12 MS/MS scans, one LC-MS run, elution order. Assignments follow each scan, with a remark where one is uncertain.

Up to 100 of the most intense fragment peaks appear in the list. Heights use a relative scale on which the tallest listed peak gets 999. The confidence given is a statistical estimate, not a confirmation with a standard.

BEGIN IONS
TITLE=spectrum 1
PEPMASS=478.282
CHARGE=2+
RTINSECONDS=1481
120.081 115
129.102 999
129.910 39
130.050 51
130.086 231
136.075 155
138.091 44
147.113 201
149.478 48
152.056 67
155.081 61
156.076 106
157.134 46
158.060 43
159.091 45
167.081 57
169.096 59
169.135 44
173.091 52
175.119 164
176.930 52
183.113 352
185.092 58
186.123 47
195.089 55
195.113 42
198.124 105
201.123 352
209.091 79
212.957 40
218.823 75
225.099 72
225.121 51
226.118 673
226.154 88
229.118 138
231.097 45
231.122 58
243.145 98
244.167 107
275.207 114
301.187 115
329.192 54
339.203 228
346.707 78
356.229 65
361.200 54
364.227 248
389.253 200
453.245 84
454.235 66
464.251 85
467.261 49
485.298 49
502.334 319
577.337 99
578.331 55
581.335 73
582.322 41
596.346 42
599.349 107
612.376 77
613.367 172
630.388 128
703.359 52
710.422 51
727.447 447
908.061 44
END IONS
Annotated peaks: y1 +K at 147.113, y2 +K at 275.207, y3 +N at 389.253, y4 +L at 502.334, y5 +Q at 630.388, y6 +P at 727.447, y6^2 at 364.227, b2 +LD at 229.118, b4 +PQ at 454.235, y1-H2O at 129.102, y1-NH3 at 130.086, y5-NH3 at 613.367, y6-NH3 at 710.422, a2 at 201.123, internal PQL at 339.203, internal LNK at 356.229, internal PQLN at 453.245
Interpretation: LDPQLNKK (confidence 95%)
Calculated mass: 954.5498 Da
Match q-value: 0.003
Neutral mass: 954.549 Da

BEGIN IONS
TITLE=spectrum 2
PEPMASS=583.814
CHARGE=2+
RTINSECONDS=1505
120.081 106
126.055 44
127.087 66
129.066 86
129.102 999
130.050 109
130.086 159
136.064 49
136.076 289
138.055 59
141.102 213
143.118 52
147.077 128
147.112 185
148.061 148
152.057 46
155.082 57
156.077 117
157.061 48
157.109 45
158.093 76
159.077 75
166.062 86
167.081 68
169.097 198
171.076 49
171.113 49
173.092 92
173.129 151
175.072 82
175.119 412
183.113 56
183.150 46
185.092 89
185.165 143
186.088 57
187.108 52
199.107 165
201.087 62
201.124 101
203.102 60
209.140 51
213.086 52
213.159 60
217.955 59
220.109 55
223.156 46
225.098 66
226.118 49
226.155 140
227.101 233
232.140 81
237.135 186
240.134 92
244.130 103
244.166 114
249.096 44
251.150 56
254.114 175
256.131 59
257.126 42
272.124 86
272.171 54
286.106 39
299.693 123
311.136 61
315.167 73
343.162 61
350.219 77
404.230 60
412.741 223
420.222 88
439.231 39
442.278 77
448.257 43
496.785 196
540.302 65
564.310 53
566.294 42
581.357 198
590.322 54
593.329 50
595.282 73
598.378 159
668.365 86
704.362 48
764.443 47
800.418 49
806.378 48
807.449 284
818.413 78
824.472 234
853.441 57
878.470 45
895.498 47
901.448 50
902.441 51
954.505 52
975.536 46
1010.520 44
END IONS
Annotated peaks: y1 +R at 175.119, y2 +G at 232.140, y5 +PIR at 598.378, y5^2 at 299.693, y7 +PE at 824.472, y7^2 at 412.741, y8^2 +A at 448.257, y9^2 +P at 496.785, y10^2 +S at 540.302, b2 +SS at 175.072, b3 +P at 272.124, b4 +A at 343.162, y1-H2O at 157.109, y1-NH3 at 158.093, y5-NH3 at 581.357, y7-NH3 at 807.449, y7-NH3^2 at 404.230, y9-NH3 at 975.536, b2-H2O at 157.061, b3-H2O at 254.114, a2 at 147.077, a3 at 244.130, a4 at 315.167, internal SPA at 256.131
Interpretation: SSPAPEPIRGR (confidence 85%) or other (confidence 15%)
Calculated mass: 1165.6204 Da
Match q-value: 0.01
Neutral mass: 1165.613 Da

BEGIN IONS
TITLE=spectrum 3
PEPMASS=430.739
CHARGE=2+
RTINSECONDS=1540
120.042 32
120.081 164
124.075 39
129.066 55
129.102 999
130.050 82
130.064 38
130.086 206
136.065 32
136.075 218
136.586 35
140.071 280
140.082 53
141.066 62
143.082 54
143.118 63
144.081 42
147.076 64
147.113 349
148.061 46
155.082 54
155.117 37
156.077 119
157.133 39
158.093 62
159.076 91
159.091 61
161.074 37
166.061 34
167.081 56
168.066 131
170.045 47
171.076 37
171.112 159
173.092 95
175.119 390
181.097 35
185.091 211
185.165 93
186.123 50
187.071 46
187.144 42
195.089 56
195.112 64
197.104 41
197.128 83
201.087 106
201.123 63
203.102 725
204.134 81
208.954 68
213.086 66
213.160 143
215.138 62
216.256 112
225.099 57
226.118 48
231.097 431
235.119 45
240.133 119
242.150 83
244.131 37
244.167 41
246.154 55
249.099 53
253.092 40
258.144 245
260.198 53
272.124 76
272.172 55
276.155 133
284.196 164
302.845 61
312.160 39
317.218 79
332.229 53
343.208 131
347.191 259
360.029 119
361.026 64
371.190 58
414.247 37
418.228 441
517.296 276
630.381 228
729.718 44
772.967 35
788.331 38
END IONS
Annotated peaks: y1 +K at 147.113, y2 +G at 204.134, y3 +L at 317.218, y5 +EA at 517.296, y6 +L at 630.381, b2 +ET at 231.097, y1-H2O at 129.102, y1-NH3 at 130.086, y2-H2O at 186.123, b2-H2O at 213.086, a2 at 203.102, internal ALG at 242.150, internal EALG at 371.190
Interpretation: ETLEALGK (confidence 65%) or other (confidence 35%)
Neutral mass: 859.463 Da

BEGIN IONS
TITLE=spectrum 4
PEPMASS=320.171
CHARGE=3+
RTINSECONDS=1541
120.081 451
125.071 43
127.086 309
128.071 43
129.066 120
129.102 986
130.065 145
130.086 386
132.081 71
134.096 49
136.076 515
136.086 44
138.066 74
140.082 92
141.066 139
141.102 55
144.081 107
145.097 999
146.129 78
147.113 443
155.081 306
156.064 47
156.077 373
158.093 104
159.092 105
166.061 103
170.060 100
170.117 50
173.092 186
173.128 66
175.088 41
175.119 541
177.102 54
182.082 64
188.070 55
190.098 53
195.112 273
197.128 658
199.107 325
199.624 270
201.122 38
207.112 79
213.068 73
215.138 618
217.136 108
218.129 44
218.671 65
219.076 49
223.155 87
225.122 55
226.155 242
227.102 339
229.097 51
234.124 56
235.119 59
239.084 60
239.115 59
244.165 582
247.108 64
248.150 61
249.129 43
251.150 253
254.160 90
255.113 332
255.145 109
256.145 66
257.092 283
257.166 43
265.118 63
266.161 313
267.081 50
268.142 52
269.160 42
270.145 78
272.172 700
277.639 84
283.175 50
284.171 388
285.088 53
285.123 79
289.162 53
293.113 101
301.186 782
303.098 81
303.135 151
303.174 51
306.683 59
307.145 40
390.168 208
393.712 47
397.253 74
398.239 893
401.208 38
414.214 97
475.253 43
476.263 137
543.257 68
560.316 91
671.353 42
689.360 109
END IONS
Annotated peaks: y1 +K at 147.113, y2 +H at 284.171, y3 +L at 397.253, y4 +Y at 560.316, y5 +E at 689.360, y6^2 +P at 393.712, b2 +TA at 173.092, b3 +P at 270.145, y1-H2O at 129.102, y1-NH3 at 130.086, y2-H2O at 266.161, y5-H2O at 671.353, b2-H2O at 155.081, a2 at 145.097, internal PEY at 390.168, internal YLH at 414.214, internal EYLH at 543.257, Y immonium at 136.076
Interpretation: TAPEYLHK (confidence 95%)
Calculated mass: 957.4920 Da
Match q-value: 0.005
Neutral mass: 957.491 Da

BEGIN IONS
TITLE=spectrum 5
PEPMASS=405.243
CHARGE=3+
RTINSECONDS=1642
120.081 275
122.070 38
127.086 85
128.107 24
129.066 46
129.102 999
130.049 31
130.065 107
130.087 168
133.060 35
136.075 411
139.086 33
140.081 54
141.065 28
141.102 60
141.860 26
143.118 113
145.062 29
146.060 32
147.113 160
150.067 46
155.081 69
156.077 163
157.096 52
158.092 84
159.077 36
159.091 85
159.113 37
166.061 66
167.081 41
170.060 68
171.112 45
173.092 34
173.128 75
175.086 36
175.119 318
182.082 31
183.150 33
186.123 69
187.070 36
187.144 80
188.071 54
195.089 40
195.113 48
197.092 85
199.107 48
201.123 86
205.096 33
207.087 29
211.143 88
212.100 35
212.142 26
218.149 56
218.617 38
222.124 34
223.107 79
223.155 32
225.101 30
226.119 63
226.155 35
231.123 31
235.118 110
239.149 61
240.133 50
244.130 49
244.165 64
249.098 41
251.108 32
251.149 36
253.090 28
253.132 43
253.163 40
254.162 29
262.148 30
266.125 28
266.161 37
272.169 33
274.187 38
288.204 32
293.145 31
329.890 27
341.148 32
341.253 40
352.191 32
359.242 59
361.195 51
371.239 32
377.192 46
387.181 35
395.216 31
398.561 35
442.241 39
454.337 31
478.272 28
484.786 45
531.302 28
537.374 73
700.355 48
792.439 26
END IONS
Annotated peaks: nothing assigned
Interpretation: no peptide assigned
Neutral mass: 1212.707 Da

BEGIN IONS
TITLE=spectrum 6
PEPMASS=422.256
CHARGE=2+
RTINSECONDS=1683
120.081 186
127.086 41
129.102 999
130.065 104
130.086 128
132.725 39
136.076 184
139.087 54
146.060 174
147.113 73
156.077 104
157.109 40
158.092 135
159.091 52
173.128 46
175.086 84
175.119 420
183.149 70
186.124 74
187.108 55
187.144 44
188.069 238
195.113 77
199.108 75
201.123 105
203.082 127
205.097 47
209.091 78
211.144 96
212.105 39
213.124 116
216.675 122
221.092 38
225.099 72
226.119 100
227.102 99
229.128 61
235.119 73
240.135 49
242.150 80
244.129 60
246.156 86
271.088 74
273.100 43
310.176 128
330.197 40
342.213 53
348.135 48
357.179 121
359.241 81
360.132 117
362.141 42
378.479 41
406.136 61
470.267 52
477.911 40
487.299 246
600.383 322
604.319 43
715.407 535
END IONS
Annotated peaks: y1 +R at 175.119, y2 +A at 246.156, y3 +L at 359.241, y4 +Q at 487.299, y5 +I at 600.383, y6 +D at 715.407, b2 +KD at 244.129, y1-H2O at 157.109, y1-NH3 at 158.092, y2-NH3 at 229.128, y3-NH3 at 342.213, y4-NH3 at 470.267, b2-H2O at 226.119, b2-NH3 at 227.102, internal DIQ at 357.179
Interpretation: KDIQLAR (confidence 95%)
Calculated mass: 842.4974 Da
Neutral mass: 842.497 Da

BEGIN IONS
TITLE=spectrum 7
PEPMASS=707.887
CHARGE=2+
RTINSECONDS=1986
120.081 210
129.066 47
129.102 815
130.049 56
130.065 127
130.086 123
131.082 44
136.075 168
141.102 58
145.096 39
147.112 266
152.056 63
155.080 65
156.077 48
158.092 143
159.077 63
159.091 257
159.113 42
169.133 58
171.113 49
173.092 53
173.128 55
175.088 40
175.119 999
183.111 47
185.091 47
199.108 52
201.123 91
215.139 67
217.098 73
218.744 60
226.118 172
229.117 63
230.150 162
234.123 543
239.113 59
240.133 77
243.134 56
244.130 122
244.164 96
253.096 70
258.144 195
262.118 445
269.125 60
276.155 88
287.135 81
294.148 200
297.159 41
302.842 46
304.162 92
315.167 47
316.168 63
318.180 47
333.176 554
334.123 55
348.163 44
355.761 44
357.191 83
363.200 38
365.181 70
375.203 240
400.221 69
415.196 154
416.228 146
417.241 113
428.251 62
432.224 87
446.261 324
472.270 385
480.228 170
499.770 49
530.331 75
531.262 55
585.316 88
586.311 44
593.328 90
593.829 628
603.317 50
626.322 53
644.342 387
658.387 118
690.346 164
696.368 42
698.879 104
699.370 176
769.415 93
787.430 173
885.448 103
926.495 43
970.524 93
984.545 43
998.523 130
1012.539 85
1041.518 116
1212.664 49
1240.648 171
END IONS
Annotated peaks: y1 +R at 175.119, y2 +E at 304.162, y3 +L at 417.241, y4 +I at 530.331, y5 +Q at 658.387, y6 +E at 787.430, y7^2 +R at 472.270, y9^2 +KD at 593.829, b2 +LD at 229.117, b7 at 885.448, b8 +I at 998.523, b8^2 at 499.770, b10 +LE at 1240.648, y1-NH3 at 158.092, y2-NH3 at 287.135, y3-NH3 at 400.221, y6-H2O at 769.415, y7-NH3 at 926.495, y8-NH3 at 1041.518, y9-NH3^2 at 585.316, a2 at 201.123, a10 at 1212.664, parent-H2O^2 at 698.879, parent-NH3^2 at 699.370
Interpretation: LDKDREQILER (confidence 98%)
Calculated mass: 1413.7576 Da
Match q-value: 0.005
Neutral mass: 1413.759 Da

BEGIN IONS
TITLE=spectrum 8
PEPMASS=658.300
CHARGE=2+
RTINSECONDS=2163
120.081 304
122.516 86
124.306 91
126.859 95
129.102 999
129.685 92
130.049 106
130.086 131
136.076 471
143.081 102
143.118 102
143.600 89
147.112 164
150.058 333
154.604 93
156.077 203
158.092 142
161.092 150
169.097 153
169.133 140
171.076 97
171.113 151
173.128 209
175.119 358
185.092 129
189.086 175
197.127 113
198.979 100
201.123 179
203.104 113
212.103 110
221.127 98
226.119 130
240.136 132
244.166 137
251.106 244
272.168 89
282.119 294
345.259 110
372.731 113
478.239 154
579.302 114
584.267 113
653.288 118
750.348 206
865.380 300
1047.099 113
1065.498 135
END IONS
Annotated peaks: nothing assigned
Interpretation: no reliable match
Neutral mass: 1314.585 Da

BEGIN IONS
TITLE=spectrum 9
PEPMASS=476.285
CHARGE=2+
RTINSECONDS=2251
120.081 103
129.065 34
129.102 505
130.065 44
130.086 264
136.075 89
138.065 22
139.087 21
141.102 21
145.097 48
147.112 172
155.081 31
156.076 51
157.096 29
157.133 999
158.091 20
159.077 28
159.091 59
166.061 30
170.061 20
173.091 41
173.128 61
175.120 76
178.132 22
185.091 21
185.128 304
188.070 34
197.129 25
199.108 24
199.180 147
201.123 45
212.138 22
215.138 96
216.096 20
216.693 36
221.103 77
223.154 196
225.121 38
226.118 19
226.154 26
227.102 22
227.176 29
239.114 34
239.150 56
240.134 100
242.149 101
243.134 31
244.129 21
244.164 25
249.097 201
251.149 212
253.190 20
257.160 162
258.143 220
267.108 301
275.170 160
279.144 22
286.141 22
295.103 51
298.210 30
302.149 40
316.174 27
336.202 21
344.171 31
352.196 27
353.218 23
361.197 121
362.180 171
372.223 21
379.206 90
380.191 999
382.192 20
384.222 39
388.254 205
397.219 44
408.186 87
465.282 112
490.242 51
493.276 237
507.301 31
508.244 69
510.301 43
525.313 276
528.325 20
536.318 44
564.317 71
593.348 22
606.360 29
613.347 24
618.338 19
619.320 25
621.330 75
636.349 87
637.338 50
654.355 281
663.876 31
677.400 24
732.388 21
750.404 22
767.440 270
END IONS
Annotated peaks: y1 +K at 147.112, y2 +Q at 275.170, y3 +I at 388.254, y4 +H at 525.313, y5 +E at 654.355, y6 +I at 767.440, y6^2 at 384.222, b2 +AL at 185.128, b3 +I at 298.210, b5 +EH at 564.317, b6 +I at 677.400, y1-H2O at 129.102, y1-NH3 at 130.086, y2-H2O at 257.160, y2-NH3 at 258.143, y4-H2O at 507.301, y5-H2O at 636.349, y6-NH3 at 750.404, a2 at 157.133, a5 at 536.318, internal IEH-H2O at 362.180, internal HIQ at 379.206, internal IEH at 380.191, internal LIEH at 493.276
Interpretation: ALIEHIQK (confidence 95%)
Calculated mass: 950.5549 Da
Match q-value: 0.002
Neutral mass: 950.555 Da

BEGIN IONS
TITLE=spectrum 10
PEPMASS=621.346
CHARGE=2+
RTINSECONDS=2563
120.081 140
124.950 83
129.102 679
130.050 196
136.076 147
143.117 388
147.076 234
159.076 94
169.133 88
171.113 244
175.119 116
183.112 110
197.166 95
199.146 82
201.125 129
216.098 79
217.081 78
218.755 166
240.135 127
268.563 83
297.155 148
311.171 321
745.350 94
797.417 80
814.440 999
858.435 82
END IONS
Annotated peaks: nothing assigned
Interpretation: unidentified
Neutral mass: 1240.677 Da

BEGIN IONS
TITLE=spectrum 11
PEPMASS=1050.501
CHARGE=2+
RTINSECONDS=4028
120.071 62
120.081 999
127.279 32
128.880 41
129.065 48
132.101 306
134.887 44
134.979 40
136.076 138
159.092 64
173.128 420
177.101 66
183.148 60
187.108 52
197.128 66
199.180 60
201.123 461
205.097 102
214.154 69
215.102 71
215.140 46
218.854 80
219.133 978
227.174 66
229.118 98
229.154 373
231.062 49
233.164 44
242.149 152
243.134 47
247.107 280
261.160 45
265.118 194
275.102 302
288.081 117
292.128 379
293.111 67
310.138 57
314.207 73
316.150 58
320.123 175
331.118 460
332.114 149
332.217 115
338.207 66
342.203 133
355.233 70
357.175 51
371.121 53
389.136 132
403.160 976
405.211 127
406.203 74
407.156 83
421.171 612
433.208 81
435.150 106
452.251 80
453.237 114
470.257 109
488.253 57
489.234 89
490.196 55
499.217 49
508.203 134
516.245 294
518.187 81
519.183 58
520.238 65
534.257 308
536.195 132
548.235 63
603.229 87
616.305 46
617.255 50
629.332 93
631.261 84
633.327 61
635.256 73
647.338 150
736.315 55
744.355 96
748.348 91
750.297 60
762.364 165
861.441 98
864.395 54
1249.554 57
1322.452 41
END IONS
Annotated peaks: nothing assigned
Interpretation: no peptide assigned
Neutral mass: 2098.987 Da

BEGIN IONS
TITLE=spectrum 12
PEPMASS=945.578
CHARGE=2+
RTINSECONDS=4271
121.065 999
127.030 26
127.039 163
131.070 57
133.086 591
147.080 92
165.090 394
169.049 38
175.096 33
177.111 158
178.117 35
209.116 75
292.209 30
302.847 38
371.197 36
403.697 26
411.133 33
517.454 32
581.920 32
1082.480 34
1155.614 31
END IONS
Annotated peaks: nothing assigned
Interpretation: unidentified
Neutral mass: 1889.141 Da

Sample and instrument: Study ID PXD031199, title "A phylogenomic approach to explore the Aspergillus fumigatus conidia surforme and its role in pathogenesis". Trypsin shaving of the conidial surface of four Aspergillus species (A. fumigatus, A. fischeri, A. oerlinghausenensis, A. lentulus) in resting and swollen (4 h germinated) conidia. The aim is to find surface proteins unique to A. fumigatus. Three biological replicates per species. Sample details: material: conidial surface peptides (trypsin shaving); medium: potato dextrose agar. Peptides were produced with trypsin as the protease. Instrument = Q Exactive HF.